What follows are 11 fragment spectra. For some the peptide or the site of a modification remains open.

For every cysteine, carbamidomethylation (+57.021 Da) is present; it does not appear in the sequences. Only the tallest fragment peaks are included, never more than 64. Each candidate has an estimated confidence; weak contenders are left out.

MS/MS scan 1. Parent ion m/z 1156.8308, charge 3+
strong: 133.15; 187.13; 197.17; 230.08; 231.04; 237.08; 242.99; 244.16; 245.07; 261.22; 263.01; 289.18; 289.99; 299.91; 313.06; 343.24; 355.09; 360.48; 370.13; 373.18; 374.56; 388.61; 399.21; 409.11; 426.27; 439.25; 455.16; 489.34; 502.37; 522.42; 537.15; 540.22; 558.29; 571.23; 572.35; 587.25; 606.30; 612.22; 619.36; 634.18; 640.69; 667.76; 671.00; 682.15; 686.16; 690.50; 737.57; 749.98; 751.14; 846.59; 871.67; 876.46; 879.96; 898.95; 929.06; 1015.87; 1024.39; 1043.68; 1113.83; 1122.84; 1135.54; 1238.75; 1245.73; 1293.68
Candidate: no peptide assigned

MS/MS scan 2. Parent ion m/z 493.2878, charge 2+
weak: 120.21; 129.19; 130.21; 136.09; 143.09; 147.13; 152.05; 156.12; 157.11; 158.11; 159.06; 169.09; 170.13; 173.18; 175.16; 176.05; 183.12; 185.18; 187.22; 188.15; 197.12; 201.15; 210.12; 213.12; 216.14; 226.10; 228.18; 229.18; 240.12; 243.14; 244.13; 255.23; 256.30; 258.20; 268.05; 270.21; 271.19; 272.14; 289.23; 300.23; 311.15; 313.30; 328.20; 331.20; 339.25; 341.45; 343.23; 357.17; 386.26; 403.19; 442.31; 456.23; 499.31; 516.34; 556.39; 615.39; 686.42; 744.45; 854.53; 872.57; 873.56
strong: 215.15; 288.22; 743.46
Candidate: none found

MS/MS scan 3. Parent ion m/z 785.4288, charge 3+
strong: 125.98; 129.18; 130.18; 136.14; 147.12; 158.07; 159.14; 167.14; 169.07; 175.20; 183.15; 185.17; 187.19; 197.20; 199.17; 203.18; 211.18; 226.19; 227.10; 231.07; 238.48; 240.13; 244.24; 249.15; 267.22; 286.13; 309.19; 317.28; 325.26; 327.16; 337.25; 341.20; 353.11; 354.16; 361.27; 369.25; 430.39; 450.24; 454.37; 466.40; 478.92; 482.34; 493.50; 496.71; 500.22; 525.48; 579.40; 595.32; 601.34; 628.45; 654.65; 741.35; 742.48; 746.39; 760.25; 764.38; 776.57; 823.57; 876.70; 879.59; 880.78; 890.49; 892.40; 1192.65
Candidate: GSLPPAALEPQTTVIHNPVDGIK, probability 90%
Identified fragments: 129.18 [y1-18] | 147.12 [y1] | 317.28 [y3] | 628.45 [y6] | 742.48 [y7] | 760.25 [y14^2] | 879.59 [y8] | 880.78 [y8+i] | 1192.65 [y11]

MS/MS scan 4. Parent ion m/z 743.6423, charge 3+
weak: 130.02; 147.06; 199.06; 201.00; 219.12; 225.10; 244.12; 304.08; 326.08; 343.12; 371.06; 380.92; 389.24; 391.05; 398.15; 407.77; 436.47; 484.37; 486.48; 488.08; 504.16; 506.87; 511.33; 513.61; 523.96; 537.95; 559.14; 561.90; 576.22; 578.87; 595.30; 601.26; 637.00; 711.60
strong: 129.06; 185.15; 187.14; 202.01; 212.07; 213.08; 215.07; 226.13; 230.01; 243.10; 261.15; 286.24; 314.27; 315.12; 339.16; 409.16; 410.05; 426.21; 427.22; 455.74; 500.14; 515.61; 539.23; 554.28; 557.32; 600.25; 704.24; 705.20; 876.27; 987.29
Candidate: no reliable match

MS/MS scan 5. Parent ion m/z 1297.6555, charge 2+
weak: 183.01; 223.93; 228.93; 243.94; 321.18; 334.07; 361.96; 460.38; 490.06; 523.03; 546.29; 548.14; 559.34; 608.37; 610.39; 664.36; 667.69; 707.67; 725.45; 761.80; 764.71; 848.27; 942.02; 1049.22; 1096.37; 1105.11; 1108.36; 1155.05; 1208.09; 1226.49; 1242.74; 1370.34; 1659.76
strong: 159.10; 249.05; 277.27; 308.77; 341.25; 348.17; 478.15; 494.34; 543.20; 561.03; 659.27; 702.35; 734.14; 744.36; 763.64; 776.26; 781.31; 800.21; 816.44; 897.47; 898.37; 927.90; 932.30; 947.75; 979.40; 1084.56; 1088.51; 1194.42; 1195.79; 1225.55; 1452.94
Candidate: not identified

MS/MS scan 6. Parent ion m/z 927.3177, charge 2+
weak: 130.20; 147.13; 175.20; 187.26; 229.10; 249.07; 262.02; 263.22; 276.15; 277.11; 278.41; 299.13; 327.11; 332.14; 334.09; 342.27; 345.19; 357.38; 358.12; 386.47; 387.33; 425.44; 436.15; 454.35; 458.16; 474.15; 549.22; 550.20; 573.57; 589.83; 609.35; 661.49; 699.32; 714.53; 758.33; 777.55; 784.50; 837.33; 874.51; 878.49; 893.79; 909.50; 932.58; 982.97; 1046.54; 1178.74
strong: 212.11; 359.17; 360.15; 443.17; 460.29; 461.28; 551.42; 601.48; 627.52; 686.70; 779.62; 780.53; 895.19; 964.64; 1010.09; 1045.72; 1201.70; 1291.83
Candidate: none found

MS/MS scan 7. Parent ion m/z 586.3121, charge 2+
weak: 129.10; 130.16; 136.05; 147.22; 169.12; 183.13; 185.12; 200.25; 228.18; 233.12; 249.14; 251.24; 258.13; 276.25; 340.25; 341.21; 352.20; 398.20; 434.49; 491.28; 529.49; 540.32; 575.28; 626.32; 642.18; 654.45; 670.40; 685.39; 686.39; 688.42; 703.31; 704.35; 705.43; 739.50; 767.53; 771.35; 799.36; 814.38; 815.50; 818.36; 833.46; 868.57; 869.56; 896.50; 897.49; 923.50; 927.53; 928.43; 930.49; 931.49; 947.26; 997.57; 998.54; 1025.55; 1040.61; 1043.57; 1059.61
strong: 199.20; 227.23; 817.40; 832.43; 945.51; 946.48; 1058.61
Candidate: LIQSPEDLEK, probability 70%
Identified fragments: 129.10 [y1-18] | 130.16 [y1-17] | 147.22 [y1] | 199.20 [a2] | 227.23 [b2] | 258.13 [y2-18] | 276.25 [y2] | 799.36 [y7-18] | 817.40 [y7] | 818.36 [y7+i] | 868.57 [a8] | 896.50 [b8] | 897.49 [b8+i] | 927.53 [y8-18] | 945.51 [y8] | 946.48 [y8+i] | 997.57 [a9] | 1025.55 [b9] | 1040.61 [y9-18] | 1058.61 [y9] | 1059.61 [y9+i]

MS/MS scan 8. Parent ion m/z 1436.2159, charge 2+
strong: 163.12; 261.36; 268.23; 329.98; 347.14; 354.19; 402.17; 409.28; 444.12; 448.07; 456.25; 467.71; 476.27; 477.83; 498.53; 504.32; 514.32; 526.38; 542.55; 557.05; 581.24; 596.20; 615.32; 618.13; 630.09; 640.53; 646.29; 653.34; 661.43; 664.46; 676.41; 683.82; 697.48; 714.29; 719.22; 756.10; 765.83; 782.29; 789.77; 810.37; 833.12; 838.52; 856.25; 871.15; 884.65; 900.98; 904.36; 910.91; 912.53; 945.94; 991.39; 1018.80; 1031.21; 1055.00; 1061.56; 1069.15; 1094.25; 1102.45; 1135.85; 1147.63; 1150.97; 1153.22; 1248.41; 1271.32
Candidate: no confident match

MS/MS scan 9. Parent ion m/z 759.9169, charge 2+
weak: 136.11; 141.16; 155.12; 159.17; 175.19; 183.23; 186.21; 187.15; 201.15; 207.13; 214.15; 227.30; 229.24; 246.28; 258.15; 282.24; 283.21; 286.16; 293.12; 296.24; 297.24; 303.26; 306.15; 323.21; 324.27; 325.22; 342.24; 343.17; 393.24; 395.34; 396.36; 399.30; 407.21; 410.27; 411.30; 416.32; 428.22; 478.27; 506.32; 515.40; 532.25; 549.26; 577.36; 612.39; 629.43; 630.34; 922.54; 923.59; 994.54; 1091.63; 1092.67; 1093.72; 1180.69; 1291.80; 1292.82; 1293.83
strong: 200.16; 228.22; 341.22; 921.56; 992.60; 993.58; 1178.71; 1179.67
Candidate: QDPDGTKYVVLKR, probability 65%
Identified fragments: 136.11 [imm Y] | 175.19 [y1] | 286.16 [y2-17] | 303.26 [y2] | 323.21 [b3-18] | 324.27 [b3-17] | 341.22 [b3] | 399.30 [y3-17] | 416.32 [y3] | 428.22 [a4] | 515.40 [y4] | 629.43 [y11-18^2] | 1178.71 [y10] | 1179.67 [y10+i]

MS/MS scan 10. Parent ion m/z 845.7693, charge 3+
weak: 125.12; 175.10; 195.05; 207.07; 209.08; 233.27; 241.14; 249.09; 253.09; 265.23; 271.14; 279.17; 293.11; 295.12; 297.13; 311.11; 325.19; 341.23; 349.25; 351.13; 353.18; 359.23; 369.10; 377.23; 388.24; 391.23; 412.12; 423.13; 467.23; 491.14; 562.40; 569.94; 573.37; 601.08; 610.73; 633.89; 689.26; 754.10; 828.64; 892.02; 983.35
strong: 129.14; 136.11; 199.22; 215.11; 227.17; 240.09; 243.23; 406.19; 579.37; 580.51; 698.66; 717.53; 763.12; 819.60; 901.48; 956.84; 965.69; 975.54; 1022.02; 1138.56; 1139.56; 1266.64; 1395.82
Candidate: unknown

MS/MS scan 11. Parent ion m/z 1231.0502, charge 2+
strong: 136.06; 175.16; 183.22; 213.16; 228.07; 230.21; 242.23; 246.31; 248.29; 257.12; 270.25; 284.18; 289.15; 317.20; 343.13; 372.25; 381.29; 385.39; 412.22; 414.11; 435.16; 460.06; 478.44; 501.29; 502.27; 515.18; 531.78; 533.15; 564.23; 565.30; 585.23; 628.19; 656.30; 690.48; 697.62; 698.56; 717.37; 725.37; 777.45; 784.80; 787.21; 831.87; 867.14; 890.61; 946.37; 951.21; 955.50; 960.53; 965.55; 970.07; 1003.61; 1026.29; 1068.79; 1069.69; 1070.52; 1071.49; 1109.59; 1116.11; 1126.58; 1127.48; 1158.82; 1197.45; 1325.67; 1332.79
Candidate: unidentified

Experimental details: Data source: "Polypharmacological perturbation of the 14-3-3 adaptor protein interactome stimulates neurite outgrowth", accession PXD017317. The sample originates from Rattus norvegicus. The proteins were cleaved with trypsin. Data acquired on Orbitrap Fusion. Fragment m/z values are accurate only to about 0.5.